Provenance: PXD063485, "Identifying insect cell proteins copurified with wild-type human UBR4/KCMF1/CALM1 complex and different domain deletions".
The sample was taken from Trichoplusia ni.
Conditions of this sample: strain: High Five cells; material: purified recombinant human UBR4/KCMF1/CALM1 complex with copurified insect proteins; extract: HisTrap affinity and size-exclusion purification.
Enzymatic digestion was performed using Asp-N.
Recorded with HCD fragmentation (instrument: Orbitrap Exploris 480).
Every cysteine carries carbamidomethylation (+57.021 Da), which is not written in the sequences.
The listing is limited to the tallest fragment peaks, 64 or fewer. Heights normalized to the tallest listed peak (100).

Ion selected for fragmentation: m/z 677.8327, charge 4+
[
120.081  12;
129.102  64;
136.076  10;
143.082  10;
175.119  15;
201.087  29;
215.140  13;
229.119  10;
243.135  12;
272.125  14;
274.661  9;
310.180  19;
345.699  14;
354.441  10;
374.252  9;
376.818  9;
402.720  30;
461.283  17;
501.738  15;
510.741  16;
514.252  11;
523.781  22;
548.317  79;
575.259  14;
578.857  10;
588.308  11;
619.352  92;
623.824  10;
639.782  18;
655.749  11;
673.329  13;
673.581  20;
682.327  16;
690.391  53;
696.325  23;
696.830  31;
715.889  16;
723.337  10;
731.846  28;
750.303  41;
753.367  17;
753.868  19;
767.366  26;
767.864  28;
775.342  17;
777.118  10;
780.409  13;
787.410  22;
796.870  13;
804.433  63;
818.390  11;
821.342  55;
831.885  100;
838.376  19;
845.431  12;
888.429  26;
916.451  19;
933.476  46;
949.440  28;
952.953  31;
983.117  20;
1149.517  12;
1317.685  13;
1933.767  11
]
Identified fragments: {"y1 +R": 175.119, "y3 +KA": 374.252, "y4 +S": 461.283, "y5 +S": 548.317, "y5++": 274.661, "y6 +A": 619.352, "y6++": 310.180, "y7 +A": 690.391, "y7++": 345.699, "y8 +N": 804.433, "y8++": 402.720, "y9 +E": 933.476, "y10++ +I": 523.781, "y11++ +E": 588.308, "y12++ +A": 623.824, "y13 +A": 1317.685, "y14++ +I": 715.889, "y15++ +E": 780.409, "b6": 750.303, "b7 +A": 821.342, "b8 +K": 949.440, "b9++ +A": 510.741, "b10 +E": 1149.517, "b10++": 575.259, "b11++ +E": 639.782, "b12++ +I": 696.325, "b13++ +A": 731.846, "b14++ +A": 767.366, "b15++ +E": 831.885, "b16++ +I": 888.429, "b17++ +E": 952.953, "y8-NH3": 787.410, "y9-NH3": 916.451, "b9-H2O++": 501.738, "b13-NH3++": 723.337, "precursor-H2O++++": 673.329, "precursor-NH3++++": 673.581, "int AA": 143.082, "int AE": 201.087, "int EI-CO": 215.140, "int EI": 243.135, "int AEA": 272.125, "imm(Y)": 136.076, "b12++ isotope": 696.830, "b14++ isotope": 767.864}
Rank 1: DYRDAEAKAEEIAAEIENAASSKAR (99%)
Modified residues: none
Mass error: -1.2 ppm
Matched intensity: 80%
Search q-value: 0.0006
Cleavage: one end was not made by the enzyme
Order not fixed by the main ion series: D1-E6, K23-A24